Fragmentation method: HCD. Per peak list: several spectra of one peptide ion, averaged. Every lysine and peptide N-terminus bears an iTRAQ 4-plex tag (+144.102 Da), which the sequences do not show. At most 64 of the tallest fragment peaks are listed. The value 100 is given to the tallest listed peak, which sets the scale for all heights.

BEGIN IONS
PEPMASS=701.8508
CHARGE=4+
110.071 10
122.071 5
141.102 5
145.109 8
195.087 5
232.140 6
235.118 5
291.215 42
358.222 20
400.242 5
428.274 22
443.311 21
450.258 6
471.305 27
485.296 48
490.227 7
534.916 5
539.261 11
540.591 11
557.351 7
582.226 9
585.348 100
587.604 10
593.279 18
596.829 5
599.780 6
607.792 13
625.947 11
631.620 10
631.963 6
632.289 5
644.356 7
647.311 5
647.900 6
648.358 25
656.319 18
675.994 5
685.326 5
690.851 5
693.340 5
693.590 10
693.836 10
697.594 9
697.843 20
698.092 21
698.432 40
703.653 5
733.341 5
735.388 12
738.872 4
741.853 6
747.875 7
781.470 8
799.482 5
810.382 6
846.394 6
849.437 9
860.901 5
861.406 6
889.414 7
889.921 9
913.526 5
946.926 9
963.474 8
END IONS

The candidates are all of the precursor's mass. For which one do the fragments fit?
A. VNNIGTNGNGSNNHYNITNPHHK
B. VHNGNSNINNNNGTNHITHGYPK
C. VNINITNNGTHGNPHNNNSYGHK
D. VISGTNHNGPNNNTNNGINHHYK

C, peptide VNINITNNGTHGNPHNNNSYGHK.

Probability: 99%
Fragment annotation:
imm H	110.07
tag ion	145.11
internal HG	195.09
internal PH	235.12
y1	291.22
b2	358.22
y2	428.27
a3	443.31
b3	471.31
y3	485.30
y8²⁺	539.26
y13³⁺	540.59
a4	557.35
b4	585.35
y15³⁺	593.28
y9²⁺	607.79
y10-H2O²⁺	647.31
y4	648.36
y10²⁺	656.32
parent-NH3⁴⁺	697.59
parent-NH3⁴⁺+i	697.84
parent-NH3⁴⁺+2i	698.09
b5	698.43
y12-NH3²⁺	733.34
y5	735.39
b13-NH3²⁺	738.87
y12²⁺	741.85
b6-H2O	781.47
b6	799.48
y13²⁺	810.38
y6	849.44
y14²⁺	860.90
y14²⁺+i	861.41
y15²⁺	889.41
y15²⁺+i	889.92
b7	913.53
y7	963.47